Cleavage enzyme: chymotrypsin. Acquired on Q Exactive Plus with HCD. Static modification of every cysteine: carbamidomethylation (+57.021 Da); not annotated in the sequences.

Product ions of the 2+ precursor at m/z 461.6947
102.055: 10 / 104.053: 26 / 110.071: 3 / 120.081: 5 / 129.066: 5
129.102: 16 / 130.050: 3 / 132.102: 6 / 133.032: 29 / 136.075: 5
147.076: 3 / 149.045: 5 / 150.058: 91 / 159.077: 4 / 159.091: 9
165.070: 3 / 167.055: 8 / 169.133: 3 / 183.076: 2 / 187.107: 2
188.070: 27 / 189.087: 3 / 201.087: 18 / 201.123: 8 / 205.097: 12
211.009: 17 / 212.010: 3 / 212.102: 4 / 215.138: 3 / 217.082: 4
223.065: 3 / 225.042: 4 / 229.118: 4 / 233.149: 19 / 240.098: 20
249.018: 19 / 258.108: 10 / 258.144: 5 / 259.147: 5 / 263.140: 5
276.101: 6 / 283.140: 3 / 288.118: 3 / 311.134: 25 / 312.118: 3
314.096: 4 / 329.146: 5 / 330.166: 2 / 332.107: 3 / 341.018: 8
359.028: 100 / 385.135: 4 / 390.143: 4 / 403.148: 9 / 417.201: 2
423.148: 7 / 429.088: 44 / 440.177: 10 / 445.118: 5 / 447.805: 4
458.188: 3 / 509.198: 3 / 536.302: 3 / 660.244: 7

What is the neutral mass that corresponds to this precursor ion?
First m/z − 1.00728, then × 2: 921.375 Da.

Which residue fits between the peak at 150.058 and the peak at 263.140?
The residue mass of leucine or isoleucine (L/I) is 113.084, which matches the gap of 113.082.

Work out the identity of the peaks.
150.058: y1 +M
263.140: y2 +I
258.108: b2 +EQ
329.146: b3 +A
458.188: b4 +E
660.244: b6 +SD
240.098: b2-H2O
311.134: b3-H2O
312.118: b3-NH3
440.177: b4-H2O
102.055: a1
288.118: int(AES)
314.096: int(ESD-H2O)
332.107: int(ESD)
403.148: int(AESD)
104.053: immonium M

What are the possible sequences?
EQAESDIM
Match probability: 99%
Could also be: none found

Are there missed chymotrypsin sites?
Zero.

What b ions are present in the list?
b2, b3, b4 and b6.

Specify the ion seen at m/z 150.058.
m/z 150.058: y1, the last residue (M), charge 1+.

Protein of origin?
Sodium/potassium-transporting ATPase subunit alpha-1 (ATP1A1, P05023), residues 825 to 832.